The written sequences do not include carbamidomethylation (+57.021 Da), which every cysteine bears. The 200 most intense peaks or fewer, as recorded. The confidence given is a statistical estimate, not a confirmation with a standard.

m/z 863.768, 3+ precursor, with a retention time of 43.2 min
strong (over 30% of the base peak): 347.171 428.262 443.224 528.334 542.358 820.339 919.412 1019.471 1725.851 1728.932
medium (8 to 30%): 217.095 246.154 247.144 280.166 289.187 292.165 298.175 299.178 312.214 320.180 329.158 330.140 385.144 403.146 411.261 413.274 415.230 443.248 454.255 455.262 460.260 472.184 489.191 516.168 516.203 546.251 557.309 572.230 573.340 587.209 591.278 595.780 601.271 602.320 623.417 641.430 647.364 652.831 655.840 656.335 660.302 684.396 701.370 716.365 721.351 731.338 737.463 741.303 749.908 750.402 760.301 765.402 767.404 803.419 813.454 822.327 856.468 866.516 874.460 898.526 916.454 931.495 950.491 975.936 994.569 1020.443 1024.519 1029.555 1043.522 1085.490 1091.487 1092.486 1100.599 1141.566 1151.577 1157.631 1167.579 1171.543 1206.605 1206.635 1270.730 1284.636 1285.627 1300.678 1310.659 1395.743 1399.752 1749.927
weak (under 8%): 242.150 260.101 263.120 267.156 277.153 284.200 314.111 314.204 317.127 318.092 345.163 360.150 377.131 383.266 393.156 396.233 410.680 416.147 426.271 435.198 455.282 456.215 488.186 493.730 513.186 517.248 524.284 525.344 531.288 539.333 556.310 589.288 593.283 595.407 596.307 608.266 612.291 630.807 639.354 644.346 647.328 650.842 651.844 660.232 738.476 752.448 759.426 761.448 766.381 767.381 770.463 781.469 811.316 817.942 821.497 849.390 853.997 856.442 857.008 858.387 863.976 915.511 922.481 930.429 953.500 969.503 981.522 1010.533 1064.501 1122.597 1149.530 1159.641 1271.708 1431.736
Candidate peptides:
1) ITTLLVEQGTEDVVATVCANDNAR (fairly confident)
Bond coverage: 12 of 23; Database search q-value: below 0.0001; Protein: DUF2336 domain-containing protein (CCNA_02408, A0A0H3CC06); Protein positions: 134-157; Precursor neutral mass: 2588.282 Da; Stretches of unproven order: I1-L5, G9-D12, A19-N22, A23-R24
Annotation:
| m/z | ion |
|---|---|
| 246.154 | y2 |
| 660.302 | y6 |
| 820.339 | y7 |
| 410.680 | y7(2+) |
| 919.412 | y8 |
| 1020.443 | y9 |
| 1091.487 | y10 |
| 546.251 | y10(2+) |
| 595.780 | y11(2+) |
| 542.358 | b5 |
| 641.430 | b6 |
| 770.463 | b7 |
| 898.526 | b8 |
| 1300.678 | b12 |
| 1399.752 | b13 |
| 298.175 | b3-18 |
| 411.261 | b4-18 |
| 623.417 | b6-18 |
| 752.448 | b7-18 |
| 403.146 | int GTED |
| 1092.486 | y10 isotope |
Probable co-eluting peptide: AMAAVLSDGFDAYLAGR, 2+, precursor 864.43. Ions: b4 345.163, b6 557.309, b7 644.346, b12 1149.530, y11 1171.543

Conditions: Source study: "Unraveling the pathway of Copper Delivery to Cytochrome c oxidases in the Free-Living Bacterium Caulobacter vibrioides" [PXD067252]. The specimen is from Caulobacter vibrioides NA1000. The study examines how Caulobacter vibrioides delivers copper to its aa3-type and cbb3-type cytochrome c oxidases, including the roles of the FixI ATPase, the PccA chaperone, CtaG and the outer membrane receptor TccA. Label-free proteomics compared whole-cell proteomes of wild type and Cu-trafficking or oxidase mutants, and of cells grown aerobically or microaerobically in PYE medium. Experimental condition: strain: NA1000; material: whole cells. Digestion enzyme: trypsin. MS instrument: timsTOF Pro.